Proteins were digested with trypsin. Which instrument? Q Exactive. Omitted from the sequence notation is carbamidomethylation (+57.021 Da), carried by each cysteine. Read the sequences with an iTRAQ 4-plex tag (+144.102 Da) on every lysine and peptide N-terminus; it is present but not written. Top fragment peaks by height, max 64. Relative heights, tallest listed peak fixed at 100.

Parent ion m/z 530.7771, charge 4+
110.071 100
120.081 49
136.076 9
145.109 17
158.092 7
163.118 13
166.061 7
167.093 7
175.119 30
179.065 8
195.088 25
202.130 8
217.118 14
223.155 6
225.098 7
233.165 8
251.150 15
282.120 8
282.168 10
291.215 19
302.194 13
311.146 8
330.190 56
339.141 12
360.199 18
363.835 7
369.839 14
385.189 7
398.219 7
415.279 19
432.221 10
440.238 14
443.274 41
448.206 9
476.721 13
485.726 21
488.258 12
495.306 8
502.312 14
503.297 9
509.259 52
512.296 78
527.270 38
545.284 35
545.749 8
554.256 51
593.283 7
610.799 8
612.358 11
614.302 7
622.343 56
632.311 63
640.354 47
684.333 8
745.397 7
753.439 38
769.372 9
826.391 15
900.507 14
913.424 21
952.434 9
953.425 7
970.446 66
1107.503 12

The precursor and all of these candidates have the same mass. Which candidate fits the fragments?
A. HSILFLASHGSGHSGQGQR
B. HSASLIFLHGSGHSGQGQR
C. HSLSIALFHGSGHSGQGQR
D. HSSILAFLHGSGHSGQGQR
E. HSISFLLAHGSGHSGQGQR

Answer: B, HSASLIFLHGSGHSGQGQR.

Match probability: 0.99
What each peak is:
110.071 → imm(H)
970.446 → y10
632.311 → y6
622.343 → b5-H2O
509.259 → b4-H2O
554.256 → y11^2+
120.081 → imm(F)
640.354 → b5
753.439 → b6
527.270 → b4
545.284 → y5
175.119 → y1
195.088 → HG internal
913.424 → y9
485.726 → y10^2+
360.199 → y3
145.109 → cleaved tag
251.150 → LH internal
826.391 → y8
440.238 → b3
369.839 → y11^3+
900.507 → b7
476.721 → y10-H2O^2+
339.141 → HGSG internal
488.258 → y4
1107.503 → y11
612.358 → a5
282.168 → b1
769.372 → y7
952.434 → y10-H2O
448.206 → y9-H2O^2+
684.333 → y13^2+
610.799 → y12^2+
282.120 → HGS internal
953.425 → y10-NH3
167.093 → HG-CO internal
398.219 → FLH internal
225.098 → HS internal
614.302 → y6-H2O
385.189 → y7^2+
158.092 → y1-NH3
223.155 → LH-CO internal